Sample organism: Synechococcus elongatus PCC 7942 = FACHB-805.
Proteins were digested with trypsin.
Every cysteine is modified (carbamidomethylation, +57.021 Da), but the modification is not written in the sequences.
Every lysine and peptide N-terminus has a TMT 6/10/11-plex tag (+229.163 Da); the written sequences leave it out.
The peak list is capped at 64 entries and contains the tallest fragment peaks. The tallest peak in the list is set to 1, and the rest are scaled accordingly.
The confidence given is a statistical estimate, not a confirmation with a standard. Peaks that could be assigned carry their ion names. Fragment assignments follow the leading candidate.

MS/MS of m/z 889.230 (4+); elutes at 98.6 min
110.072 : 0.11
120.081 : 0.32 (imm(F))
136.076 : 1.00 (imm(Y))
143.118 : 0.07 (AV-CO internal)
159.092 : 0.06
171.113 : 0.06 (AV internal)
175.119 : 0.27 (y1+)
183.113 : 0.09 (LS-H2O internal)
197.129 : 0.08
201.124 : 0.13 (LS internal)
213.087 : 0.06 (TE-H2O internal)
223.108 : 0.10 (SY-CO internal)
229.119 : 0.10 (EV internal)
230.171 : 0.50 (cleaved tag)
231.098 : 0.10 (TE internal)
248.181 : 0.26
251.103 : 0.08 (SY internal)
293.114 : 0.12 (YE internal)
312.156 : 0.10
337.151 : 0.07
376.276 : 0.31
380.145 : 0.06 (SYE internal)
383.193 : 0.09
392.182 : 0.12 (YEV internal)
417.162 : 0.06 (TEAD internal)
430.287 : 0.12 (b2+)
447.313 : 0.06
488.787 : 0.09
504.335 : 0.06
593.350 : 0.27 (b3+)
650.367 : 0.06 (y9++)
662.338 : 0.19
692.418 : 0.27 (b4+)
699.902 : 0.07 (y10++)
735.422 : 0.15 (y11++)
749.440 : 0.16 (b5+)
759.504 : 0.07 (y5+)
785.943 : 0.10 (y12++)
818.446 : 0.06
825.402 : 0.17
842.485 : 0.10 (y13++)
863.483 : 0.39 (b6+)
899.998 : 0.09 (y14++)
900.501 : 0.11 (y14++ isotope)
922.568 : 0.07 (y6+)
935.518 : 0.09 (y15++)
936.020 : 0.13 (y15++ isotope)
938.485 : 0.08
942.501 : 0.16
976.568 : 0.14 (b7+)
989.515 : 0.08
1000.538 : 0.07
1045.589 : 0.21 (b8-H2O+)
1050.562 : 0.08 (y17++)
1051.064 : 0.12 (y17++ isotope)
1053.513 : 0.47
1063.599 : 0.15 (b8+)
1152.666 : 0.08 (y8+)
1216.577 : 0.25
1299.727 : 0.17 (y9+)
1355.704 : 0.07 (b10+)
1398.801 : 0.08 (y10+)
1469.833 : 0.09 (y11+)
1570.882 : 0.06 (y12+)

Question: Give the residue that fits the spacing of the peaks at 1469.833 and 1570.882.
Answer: The residue matching the gap of 101.049 is threonine (T), residue mass 101.048.

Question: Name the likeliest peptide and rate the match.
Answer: SIYVGNLSYEVTEADLTAVFTEYGAVKR
Probability correct: 99%
Could also be: n/a